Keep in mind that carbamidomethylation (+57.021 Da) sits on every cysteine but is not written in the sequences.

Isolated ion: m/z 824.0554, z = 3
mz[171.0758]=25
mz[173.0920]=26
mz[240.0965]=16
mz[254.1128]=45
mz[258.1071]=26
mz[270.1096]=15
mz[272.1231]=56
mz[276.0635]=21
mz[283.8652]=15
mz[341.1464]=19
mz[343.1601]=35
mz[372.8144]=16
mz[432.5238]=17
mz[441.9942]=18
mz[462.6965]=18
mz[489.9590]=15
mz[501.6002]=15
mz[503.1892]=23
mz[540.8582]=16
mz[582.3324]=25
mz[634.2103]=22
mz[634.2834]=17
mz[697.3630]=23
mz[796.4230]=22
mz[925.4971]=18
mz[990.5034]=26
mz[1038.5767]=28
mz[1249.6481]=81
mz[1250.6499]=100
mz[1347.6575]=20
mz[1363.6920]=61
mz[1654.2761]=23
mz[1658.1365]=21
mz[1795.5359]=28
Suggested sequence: STTAADATCDINPDLQVDAHLNK (0.60)
Peak assignments:
171.0758: b2-H2O
258.1071: internal AAD
272.1231: b3-H2O
343.1601: b4-H2O
503.1892: internal CDIN
582.3324: y5
697.3630: y6
796.4230: y7
1249.6481: y11
1250.6499: y11 iso1
1363.6920: y12

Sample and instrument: Organism: Sparus aurata. Sample details: material: skin mucus; treatment: hypoxia. The digest was prepared with trypsin. These spectra were measured on Q Exactive.